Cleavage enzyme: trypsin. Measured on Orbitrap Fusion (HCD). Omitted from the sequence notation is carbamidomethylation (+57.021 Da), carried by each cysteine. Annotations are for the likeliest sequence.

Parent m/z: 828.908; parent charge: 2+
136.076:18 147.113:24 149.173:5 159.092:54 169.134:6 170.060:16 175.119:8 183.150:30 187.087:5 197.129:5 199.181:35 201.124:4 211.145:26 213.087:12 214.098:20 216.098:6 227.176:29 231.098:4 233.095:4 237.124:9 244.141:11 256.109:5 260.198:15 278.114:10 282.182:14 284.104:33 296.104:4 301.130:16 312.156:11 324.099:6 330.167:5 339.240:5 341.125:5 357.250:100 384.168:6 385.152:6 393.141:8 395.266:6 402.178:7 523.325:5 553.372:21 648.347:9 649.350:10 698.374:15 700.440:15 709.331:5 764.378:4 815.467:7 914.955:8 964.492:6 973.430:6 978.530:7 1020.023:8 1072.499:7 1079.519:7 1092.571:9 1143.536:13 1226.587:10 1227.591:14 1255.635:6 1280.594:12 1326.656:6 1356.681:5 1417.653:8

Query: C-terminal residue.
K = lysine.

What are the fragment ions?
y3 (357.250), imm W (159.092), b2-NH3 (284.104), int PL-CO (183.150), int PL (211.145), y1 (147.113), y5 (553.372), imm Y (136.076), b2 (301.130), y6 (700.440), y2 (260.198), int YN (278.114), y9 (1092.571), int NYD (393.141), b3 (402.178), y8 (978.530), y7 (815.467), int PV-CO (169.134), b3-NH3 (385.152), y10 (1255.635), int NT (216.098), b3-H2O (384.168), y3-H2O (339.240), y11 (1356.681), int PV (197.129)

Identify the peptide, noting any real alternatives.
WNTYNYDFPVPLK
Probability correct: 0.99

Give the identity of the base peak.
You are looking at y3 at m/z 357.250, which corresponds to the last 3 residues (PLK), charge 1+.

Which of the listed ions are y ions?
y1, y2, y3, y5, y6, y7, y8, y9, y10 and y11.